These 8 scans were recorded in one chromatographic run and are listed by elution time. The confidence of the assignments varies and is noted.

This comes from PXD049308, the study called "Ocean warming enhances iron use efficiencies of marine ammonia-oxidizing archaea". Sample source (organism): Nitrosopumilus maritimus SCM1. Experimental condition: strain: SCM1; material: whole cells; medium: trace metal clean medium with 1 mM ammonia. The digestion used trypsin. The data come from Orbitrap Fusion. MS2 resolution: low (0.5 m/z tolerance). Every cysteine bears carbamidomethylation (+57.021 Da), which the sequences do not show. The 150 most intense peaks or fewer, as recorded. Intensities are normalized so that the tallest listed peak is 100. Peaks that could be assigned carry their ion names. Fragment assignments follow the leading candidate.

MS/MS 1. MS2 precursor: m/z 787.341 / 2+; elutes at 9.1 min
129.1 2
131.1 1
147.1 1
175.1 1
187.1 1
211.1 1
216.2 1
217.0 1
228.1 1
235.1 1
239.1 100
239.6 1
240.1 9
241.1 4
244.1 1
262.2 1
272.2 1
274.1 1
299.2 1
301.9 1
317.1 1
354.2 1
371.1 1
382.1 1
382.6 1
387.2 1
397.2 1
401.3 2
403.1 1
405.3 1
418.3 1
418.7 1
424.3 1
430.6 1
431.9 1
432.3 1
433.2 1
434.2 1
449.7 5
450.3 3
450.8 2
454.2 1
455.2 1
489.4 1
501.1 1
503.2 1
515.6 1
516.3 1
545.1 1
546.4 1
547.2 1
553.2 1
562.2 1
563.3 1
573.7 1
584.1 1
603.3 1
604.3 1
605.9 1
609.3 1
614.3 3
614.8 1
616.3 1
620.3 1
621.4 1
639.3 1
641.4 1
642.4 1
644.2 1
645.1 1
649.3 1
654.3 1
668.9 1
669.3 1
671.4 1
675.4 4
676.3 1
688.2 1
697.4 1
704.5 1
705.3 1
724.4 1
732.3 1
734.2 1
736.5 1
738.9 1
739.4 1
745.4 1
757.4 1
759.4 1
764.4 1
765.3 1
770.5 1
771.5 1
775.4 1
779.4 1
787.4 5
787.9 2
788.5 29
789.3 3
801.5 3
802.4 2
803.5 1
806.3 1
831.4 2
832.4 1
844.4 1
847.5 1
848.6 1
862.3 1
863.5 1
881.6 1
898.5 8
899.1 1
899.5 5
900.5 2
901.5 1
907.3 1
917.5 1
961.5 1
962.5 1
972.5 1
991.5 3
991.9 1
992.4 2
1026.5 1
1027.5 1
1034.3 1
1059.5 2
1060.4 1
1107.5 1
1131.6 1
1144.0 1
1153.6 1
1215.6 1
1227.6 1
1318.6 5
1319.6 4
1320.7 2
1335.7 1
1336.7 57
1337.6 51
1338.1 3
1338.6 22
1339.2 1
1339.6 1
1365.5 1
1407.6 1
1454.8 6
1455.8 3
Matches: unidentified

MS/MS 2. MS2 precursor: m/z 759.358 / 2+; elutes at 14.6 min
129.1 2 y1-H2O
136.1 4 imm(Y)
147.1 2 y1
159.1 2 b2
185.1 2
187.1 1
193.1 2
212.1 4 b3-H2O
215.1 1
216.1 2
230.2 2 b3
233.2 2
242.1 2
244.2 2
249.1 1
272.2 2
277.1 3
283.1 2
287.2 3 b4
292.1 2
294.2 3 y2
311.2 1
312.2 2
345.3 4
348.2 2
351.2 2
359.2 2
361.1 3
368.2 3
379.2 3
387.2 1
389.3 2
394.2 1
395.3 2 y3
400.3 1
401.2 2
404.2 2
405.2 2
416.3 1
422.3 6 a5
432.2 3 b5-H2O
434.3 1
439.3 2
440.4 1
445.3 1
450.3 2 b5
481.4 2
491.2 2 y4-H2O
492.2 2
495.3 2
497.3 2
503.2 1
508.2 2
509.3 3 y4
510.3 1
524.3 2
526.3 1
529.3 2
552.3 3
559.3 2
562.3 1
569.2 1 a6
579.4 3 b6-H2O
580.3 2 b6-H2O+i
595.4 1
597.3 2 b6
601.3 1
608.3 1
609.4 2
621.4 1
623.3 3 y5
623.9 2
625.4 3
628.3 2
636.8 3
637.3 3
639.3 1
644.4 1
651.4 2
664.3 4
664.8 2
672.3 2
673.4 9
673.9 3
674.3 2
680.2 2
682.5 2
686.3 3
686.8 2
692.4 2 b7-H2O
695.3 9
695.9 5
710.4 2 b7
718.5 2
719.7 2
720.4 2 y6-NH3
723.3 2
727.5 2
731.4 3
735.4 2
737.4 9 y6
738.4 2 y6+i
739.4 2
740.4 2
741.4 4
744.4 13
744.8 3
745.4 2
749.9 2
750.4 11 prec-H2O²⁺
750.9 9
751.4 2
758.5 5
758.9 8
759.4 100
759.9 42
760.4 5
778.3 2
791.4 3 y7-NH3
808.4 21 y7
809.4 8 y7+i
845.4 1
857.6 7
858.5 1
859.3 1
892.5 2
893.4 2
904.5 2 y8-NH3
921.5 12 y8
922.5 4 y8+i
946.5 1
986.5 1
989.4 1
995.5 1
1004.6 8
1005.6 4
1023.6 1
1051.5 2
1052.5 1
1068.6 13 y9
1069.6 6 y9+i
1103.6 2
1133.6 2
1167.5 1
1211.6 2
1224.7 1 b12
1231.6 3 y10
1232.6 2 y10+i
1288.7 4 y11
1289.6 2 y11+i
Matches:
#1 ASAGYFIANNNTM[Oxidation]K: confident
Bonds covered: 12 of 13

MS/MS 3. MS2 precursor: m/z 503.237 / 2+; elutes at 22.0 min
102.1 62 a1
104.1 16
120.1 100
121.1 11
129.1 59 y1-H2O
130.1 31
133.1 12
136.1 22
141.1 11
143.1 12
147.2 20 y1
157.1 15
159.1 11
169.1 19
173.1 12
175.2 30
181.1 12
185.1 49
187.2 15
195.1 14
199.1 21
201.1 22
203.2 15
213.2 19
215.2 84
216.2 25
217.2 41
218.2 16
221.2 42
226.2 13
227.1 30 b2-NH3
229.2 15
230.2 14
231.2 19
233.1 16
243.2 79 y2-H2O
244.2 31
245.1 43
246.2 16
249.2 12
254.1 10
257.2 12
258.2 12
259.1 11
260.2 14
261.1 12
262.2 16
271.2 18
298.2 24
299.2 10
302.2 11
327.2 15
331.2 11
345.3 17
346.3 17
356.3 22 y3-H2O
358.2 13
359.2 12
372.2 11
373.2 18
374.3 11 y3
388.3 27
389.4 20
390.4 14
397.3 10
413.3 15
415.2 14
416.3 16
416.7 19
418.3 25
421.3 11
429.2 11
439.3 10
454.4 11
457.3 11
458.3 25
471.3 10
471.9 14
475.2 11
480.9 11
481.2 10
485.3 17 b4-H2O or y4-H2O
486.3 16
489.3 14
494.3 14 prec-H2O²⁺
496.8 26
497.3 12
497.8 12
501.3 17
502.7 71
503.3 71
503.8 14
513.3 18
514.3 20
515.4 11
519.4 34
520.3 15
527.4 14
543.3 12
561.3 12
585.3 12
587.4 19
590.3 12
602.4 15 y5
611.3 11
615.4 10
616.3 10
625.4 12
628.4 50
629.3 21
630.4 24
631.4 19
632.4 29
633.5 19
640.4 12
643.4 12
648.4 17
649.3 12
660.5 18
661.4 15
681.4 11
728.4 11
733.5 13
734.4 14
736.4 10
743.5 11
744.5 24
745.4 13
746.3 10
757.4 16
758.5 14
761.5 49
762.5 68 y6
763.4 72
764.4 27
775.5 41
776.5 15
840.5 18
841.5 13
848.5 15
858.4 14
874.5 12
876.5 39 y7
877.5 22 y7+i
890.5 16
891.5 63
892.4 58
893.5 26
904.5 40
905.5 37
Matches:
#1 ENCVEINK: likely

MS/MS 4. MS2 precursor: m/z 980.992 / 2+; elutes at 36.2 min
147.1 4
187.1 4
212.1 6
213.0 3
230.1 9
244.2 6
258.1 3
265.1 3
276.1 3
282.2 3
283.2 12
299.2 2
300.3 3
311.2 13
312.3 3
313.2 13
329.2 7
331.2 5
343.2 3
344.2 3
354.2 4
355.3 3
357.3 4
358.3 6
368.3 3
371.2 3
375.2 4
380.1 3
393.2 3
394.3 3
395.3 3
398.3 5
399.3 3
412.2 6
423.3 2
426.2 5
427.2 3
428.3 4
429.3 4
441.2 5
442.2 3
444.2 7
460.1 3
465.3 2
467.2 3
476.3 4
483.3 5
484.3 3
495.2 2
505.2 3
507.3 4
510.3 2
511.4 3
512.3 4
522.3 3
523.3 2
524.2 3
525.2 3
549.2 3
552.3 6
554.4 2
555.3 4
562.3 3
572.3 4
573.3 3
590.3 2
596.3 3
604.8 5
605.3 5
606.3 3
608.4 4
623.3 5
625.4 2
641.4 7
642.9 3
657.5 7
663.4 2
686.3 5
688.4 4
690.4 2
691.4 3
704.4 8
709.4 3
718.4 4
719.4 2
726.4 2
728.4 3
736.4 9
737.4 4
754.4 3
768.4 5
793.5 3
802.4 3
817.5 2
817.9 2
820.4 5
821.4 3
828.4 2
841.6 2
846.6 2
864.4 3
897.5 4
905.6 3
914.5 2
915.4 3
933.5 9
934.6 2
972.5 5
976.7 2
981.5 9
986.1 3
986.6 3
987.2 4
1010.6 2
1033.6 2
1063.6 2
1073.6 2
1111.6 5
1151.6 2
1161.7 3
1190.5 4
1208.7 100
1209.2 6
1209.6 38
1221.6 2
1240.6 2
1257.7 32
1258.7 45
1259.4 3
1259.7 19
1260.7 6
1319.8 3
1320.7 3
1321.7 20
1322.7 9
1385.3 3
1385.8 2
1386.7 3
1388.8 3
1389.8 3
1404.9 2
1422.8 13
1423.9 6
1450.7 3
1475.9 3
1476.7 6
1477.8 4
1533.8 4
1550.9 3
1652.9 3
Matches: no peptide assigned

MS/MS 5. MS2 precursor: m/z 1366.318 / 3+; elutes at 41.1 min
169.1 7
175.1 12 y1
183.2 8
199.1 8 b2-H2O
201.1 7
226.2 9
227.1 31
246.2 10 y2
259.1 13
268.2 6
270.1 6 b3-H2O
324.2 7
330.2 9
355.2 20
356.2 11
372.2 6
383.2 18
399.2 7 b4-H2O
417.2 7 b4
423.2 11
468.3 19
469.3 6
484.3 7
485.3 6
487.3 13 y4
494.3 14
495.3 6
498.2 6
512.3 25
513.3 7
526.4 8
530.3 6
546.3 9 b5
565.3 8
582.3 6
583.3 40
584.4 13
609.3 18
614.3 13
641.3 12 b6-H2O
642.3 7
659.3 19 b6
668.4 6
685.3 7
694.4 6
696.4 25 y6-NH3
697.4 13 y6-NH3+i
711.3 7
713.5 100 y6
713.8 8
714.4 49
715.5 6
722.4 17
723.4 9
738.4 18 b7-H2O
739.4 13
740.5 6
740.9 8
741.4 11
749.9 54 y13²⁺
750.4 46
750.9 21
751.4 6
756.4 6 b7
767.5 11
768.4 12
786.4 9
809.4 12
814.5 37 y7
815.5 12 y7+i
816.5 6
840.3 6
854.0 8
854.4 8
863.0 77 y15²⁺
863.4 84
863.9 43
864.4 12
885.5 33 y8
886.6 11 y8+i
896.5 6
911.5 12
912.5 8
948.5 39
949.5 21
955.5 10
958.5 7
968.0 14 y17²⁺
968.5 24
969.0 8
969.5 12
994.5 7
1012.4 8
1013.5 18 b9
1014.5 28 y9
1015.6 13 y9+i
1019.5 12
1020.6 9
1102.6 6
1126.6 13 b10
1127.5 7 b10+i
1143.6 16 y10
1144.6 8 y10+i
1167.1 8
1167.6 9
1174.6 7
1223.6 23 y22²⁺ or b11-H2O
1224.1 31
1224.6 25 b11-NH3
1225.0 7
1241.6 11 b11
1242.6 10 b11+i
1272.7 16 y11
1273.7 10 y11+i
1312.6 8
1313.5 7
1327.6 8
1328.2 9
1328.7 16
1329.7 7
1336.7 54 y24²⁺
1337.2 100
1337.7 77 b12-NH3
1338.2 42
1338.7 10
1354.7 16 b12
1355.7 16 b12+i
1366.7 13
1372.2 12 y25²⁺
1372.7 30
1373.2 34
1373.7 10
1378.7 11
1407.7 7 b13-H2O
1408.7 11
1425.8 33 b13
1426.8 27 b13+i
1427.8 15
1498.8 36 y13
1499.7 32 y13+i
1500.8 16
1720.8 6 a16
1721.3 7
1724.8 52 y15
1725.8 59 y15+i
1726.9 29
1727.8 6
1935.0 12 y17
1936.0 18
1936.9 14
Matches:
#1 ESAEELPQELDLAPEPVADEPIPEPEEEEATPEQLAR: confident
Bonds covered: 21 of 36

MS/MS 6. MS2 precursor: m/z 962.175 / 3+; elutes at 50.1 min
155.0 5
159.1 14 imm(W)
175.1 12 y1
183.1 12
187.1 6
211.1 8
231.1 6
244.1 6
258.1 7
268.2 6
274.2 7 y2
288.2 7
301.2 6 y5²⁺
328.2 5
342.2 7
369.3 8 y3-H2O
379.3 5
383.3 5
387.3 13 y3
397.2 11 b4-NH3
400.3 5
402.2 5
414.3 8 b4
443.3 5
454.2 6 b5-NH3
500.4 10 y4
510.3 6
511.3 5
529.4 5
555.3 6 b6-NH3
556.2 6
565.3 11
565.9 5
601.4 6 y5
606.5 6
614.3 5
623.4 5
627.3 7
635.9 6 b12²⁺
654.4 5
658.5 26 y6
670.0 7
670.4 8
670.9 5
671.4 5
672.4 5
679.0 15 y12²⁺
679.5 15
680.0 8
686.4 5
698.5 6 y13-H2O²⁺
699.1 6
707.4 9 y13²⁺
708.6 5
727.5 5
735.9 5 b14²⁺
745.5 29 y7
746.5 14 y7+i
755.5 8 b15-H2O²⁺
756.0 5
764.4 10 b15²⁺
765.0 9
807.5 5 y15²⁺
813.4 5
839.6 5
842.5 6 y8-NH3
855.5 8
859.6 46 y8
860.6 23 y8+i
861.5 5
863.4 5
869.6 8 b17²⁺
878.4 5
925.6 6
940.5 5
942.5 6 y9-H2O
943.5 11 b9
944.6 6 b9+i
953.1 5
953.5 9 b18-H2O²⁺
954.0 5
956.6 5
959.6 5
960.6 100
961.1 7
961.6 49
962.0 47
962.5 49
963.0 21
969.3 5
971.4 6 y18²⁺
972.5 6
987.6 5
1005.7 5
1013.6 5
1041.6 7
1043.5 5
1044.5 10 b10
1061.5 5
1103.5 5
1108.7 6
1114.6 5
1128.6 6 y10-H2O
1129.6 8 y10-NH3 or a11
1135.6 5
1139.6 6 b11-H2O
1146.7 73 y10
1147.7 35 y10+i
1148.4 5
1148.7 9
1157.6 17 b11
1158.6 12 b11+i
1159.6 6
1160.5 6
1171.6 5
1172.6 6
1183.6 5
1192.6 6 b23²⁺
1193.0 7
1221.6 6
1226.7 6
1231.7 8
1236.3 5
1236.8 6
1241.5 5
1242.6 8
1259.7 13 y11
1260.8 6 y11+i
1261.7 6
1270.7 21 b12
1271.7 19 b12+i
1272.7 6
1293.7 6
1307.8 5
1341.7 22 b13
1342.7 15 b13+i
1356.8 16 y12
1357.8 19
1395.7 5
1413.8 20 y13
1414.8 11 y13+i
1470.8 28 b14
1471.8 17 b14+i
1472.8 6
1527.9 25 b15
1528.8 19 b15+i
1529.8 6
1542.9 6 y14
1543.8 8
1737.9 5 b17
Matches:
#1 VAQDGTFSHTILAEGPLWTNSGTILVR as its M+1 isotope: probable
Bonds covered: 18 of 26

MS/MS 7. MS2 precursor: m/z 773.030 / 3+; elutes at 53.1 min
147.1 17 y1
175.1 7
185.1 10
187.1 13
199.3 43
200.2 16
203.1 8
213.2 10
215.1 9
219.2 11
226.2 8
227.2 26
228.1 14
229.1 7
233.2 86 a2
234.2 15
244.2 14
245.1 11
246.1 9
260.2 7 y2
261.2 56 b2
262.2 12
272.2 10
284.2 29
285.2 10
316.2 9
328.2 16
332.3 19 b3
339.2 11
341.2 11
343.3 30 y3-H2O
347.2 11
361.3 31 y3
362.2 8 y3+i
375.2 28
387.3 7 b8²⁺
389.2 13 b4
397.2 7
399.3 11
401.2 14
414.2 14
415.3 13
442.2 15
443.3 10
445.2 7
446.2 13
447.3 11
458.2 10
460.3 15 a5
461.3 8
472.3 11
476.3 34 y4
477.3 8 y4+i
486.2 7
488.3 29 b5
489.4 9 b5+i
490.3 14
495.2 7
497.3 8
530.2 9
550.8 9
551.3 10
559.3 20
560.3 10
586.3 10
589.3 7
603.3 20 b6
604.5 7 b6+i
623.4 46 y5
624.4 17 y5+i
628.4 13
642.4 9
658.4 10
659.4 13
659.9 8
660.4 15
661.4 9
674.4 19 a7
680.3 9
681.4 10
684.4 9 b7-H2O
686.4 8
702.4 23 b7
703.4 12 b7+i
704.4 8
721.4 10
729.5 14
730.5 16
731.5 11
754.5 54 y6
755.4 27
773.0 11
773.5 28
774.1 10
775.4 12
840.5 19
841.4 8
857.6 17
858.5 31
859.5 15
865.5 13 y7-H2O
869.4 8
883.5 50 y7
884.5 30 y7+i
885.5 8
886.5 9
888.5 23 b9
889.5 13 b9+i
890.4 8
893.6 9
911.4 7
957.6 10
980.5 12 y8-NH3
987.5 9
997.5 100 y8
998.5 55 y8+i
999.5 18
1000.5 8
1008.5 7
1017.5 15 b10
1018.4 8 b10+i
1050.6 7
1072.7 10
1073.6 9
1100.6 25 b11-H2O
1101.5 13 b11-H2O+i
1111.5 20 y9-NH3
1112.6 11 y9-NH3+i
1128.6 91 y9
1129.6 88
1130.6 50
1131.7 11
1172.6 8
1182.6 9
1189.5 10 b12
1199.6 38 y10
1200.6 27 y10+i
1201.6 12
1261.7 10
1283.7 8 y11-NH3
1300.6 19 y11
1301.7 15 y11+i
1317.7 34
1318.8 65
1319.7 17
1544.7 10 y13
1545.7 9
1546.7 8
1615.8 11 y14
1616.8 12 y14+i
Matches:
#1 IFAGVDVADETAMNEMFDTLK: confident
Bonds covered: 19 of 20

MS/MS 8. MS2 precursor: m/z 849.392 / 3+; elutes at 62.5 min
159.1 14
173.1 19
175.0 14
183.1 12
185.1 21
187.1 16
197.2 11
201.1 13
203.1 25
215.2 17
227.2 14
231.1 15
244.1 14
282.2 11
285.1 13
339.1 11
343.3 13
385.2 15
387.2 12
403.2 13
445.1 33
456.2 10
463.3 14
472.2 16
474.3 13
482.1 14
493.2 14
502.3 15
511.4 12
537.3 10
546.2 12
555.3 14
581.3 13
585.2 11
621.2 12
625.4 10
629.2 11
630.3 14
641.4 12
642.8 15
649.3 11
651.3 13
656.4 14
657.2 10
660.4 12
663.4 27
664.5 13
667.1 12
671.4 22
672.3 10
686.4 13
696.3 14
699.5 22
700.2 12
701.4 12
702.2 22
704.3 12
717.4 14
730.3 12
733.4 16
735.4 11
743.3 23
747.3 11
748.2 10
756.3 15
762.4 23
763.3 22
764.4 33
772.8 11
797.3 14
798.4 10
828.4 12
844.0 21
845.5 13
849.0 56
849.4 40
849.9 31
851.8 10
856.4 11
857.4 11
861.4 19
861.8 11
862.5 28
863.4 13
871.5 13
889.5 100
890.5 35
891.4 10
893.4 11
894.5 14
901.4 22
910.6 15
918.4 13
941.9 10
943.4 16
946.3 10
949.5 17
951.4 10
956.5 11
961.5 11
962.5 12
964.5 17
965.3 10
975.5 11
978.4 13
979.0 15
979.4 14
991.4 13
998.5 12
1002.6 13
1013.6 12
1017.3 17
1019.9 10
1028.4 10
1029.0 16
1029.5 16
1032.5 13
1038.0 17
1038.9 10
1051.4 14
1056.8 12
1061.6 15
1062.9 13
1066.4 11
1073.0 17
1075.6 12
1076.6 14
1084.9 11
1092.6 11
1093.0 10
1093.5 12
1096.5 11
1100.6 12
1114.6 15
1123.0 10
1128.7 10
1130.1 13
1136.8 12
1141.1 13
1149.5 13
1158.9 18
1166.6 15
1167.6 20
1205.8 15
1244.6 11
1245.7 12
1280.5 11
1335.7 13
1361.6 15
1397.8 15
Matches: unknown